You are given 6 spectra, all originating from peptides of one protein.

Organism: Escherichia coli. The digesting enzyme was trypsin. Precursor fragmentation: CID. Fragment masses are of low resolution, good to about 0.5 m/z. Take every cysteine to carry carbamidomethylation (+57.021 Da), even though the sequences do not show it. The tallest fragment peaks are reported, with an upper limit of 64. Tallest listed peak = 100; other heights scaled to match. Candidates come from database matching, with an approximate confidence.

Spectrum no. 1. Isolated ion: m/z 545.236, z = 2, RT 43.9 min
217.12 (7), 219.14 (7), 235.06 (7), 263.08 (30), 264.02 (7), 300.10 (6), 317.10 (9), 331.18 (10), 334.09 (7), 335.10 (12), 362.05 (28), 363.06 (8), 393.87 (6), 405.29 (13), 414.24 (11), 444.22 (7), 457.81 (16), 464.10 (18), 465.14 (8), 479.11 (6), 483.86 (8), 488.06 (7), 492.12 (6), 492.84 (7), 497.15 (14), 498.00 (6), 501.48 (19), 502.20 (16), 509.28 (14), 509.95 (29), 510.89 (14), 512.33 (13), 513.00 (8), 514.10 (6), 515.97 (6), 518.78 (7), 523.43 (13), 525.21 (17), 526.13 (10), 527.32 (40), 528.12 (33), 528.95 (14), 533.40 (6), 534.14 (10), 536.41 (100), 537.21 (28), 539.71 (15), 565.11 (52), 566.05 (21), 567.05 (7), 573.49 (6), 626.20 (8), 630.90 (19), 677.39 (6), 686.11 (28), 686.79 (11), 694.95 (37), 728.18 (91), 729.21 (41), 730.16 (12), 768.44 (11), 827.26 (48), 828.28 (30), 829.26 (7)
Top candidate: FDVYTECR
Certainty: 98%
Fragment assignments:
a2: 235.06
b2: 263.08
y2-H2O: 317.10
a3: 334.09
y2: 335.10
b3: 362.05
b3 isotope: 363.06
y6++: 414.24
y3: 464.10
a4: 497.15
b4: 525.21
parent-H2O++: 536.41
y4: 565.11
y4 isotope: 566.05
b5: 626.20
y5: 728.18
y5 isotope: 729.21
y6: 827.26
y6 isotope: 828.28

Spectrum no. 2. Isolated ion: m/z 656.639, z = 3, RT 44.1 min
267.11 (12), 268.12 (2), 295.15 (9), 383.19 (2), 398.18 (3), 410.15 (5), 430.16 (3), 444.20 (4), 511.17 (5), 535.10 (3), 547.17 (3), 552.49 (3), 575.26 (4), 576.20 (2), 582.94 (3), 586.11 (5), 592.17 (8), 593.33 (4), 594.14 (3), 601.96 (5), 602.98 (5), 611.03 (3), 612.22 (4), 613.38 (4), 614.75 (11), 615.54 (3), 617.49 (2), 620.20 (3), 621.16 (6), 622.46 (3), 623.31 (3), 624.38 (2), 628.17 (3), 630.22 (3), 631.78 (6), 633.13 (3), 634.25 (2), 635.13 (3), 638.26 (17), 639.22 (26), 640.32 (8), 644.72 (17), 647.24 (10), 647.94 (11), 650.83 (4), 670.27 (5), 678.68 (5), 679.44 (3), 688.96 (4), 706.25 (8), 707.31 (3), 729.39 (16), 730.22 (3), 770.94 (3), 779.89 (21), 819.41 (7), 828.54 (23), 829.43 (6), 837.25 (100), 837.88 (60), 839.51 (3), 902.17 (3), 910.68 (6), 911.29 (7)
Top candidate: FFDTTQGHSQINGCTVR
Certainty: 99%
Fragment assignments:
a2: 267.11
b2: 295.15
y5: 592.17
y5 isotope: 593.33
b5: 612.22
y11++: 614.75
y6: 706.25
y6 isotope: 707.31
y13++: 729.39
y14++: 779.89
y7: 819.41
y15-H2O++: 828.54
y15++: 837.25

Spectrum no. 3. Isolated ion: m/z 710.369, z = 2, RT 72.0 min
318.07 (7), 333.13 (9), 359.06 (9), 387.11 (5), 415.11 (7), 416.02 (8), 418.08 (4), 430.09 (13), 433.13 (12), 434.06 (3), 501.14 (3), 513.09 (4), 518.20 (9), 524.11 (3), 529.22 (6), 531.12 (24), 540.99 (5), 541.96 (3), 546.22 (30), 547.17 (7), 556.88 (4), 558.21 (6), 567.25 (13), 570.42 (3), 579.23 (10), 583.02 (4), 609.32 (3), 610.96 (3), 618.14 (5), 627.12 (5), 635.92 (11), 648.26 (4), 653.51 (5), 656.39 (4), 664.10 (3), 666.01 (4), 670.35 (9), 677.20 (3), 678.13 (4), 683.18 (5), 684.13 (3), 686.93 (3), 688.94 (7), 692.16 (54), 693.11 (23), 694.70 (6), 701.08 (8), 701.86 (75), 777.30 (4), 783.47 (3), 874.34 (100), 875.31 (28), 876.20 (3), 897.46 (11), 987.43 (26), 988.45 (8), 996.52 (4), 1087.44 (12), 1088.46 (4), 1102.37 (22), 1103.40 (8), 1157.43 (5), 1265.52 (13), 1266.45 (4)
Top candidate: [Delta:H(2)C(2)]-KYDIPVVMDSAR
Certainty: 90%
Fragment assignments:
b2: 318.07
y3: 333.13
b3-H2O: 415.11
b3-NH3: 416.02
y4-H2O: 430.09
b3: 433.13
b3 isotope: 434.06
a4: 518.20
b4-NH3: 529.22
b4: 546.22
b4 isotope: 547.17
y5: 579.23
parent-H2O++: 701.08
y7: 777.30
y8: 874.34
y8 isotope: 875.31
y9: 987.43
y9 isotope: 988.45
b9: 1087.44
b9 isotope: 1088.46
y10: 1102.37
y10 isotope: 1103.40
b10-NH3: 1157.43
y11: 1265.52
y11 isotope: 1266.45

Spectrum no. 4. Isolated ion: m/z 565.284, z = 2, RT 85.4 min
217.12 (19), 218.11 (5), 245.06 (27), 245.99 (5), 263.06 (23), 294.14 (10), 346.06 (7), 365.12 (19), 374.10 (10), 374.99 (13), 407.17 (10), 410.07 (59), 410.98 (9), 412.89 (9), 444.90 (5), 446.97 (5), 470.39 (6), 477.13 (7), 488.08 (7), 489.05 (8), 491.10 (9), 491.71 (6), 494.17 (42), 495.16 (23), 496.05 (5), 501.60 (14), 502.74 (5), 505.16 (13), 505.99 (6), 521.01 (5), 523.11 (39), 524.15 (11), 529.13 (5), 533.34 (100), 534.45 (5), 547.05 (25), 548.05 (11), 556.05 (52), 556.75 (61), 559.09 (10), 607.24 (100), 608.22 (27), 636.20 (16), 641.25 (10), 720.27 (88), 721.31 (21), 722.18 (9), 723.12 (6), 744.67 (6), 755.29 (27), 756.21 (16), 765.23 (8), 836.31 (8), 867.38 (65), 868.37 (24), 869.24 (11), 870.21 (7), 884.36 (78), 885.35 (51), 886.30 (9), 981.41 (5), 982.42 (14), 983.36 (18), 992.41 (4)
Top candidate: M[Oxidation]DFIIEAFK
Certainty: 99%
Fragment assignments:
b2-H2O: 245.06
b2: 263.06
y2: 294.14
y3: 365.12
b3: 410.07
b3 isotope: 410.98
y4-NH3: 477.13
y8++: 491.71
y4: 494.17
b4-H2O: 505.16
b4: 523.11
b4 isotope: 524.15
parent-H2O++: 556.05
y5: 607.24
y5 isotope: 608.22
b5: 636.20
y6: 720.27
y6 isotope: 721.31
b6: 765.23
b7: 836.31
y7: 867.38
y7 isotope: 868.37
y8: 982.42
b8: 983.36

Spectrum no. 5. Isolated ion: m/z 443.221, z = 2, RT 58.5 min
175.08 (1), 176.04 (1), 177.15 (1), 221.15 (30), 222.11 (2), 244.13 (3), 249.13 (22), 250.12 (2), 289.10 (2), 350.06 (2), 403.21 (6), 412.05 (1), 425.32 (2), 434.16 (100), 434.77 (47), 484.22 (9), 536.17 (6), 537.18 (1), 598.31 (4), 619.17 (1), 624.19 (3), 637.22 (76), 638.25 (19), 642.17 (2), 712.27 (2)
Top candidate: TFTYEPK
Certainty: 90%
Fragment assignments:
a2: 221.15
y2: 244.13
b2: 249.13
b3: 350.06
parent-H2O++: 434.16
y4: 536.17
y4 isotope: 537.18
b5-H2O: 624.19
y5: 637.22
y5 isotope: 638.25
b5: 642.17

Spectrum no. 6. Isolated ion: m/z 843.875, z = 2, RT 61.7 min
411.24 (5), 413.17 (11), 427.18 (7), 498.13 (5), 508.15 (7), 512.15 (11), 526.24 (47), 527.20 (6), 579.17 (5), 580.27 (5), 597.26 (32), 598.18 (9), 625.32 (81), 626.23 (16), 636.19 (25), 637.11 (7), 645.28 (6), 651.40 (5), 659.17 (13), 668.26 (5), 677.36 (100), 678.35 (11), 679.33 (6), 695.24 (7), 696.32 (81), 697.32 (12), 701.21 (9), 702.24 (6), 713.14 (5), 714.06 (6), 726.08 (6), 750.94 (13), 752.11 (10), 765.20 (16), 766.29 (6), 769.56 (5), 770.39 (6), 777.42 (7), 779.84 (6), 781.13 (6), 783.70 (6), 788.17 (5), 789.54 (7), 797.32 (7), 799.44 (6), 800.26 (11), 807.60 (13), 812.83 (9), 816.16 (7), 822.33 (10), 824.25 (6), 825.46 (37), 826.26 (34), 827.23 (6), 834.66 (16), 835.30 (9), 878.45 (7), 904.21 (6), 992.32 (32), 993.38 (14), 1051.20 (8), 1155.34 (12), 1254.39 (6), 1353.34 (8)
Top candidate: EGFPTYGGLEGGAM[Oxidation]ER
Certainty: 99%
Fragment assignments:
b4-H2O: 413.17
y5: 579.17
y6: 636.19
y6 isotope: 637.11
y13++: 677.36
b6: 695.24
y14++: 750.94
y7: 765.20
y7 isotope: 766.29
parent-H2O++: 834.66
y8: 878.45
y10: 992.32
y10 isotope: 993.38
y11: 1155.34

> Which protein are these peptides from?
Tryptophanase (tnaA, Q8XB34).

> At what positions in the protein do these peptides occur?
FFDTTQGHSQINGCTVR (135-151), KYDIPVVMDSAR (219-230), FDVYTECR (288-295), EGFPTYGGLEGGAMER (302-317), MDFIIEAFK (432-440), TFTYEPK (453-459).

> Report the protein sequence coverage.
Of the 471 residues in the protein, the peptides cover 69, or 15%.